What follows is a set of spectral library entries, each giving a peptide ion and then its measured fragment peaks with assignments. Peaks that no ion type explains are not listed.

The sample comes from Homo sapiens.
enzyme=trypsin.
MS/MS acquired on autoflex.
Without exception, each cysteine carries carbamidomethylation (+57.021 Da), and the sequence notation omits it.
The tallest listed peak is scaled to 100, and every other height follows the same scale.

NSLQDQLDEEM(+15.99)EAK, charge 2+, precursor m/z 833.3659
315.164 ... 20 = b3
425.214 ... 11 = b4-18
443.222 ... 14 = b4
541.225 ... 12 = b5-17
558.257 ... 11 = b5
686.305 ... 22 = b6
724.317 ... 11 = y12-17^2+
732.830 ... 34 = y12^2+
752.310 ... 30 = y6
776.345 ... 11 = y13^2+
824.363 ... 22 = precursor-18^2+
824.852 ... 15 = precursor-17^2+
867.335 ... 100 = y7
980.421 ... 44 = y8
1108.484 ... 28 = y9
1223.501 ... 33 = y10
1334.547 ... 11 = y11-17
1351.560 ... 24 = y11
Match confidence: high, 99%

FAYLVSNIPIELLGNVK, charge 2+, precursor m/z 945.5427
348.190 ... 5 = AYL internal
382.176 ... 28 = b3
414.231 ... 12 = LVSN internal
417.250 ... 5 = y4
467.265 ... 17 = a4
495.256 ... 22 = b4
594.326 ... 33 = b5
681.350 ... 8 = b6
777.384 ... 5 = b7-18
778.384 ... 11 = b7-17
795.401 ... 7 = b7
885.548 ... 5 = y8
891.470 ... 5 = b8-17
908.490 ... 23 = b8
982.590 ... 100 = y9
1095.679 ... 8 = y10
1209.724 ... 8 = y11
1296.750 ... 22 = y12
1395.810 ... 8 = y13
Match confidence: high, 99%

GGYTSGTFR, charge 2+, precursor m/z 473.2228
480.254 ... 16 = y4
550.256 ... 11 = y5-17
567.287 ... 93 = y5
650.333 ... 10 = y6-18
668.335 ... 100 = y6
831.389 ... 8 = y7
Match confidence: fairly high, 95%

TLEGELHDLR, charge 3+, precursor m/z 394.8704
253.089 ... 6 = HD internal
270.647 ... 15 = y4^2+
288.201 ... 68 = y2
298.101 ... 10 = EGE-18 internal
316.111 ... 7 = EGE internal
327.187 ... 10 = y5^2+
366.171 ... 15 = LHD internal
403.227 ... 51 = y3
420.217 ... 19 = y7^2+
475.733 ... 20 = y8-18^2+
523.258 ... 13 = y4-17
540.287 ... 100 = y4
636.345 ... 10 = y5-17
653.368 ... 74 = y5
764.399 ... 6 = y6-18
782.409 ... 23 = y6
839.434 ... 54 = y7
950.472 ... 7 = y8-18
968.478 ... 21 = y8
Match confidence: high, 99%

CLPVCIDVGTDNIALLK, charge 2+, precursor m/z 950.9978
246.124 ... 18 = a2
260.196 ... 2 = y2
274.119 ... 13 = b2
357.156 ... 7 = PVC internal
371.169 ... 4 = b3
442.246 ... 4 = a4
444.315 ... 6 = y4
470.244 ... 16 = b4
557.401 ... 2 = y5
585.269 ... 13 = PVCID internal
630.271 ... 12 = b5
671.449 ... 4 = y6
684.334 ... 12 = PVCIDV internal
716.373 ... 7 = y13^2+
743.356 ... 11 = b6
786.470 ... 5 = y7
805.430 ... 3 = y15-18^2+
805.936 ... 4 = y15-17^2+
814.437 ... 100 = y15^2+
858.384 ... 7 = b7
870.981 ... 3 = y16^2+
887.519 ... 5 = y8
941.992 ... 5 = precursor-18^2+
944.541 ... 31 = y9
957.450 ... 9 = b8
1043.603 ... 12 = y10
1158.633 ... 19 = y11
1271.722 ... 7 = y12
1431.751 ... 5 = y13
Match confidence: high, 99%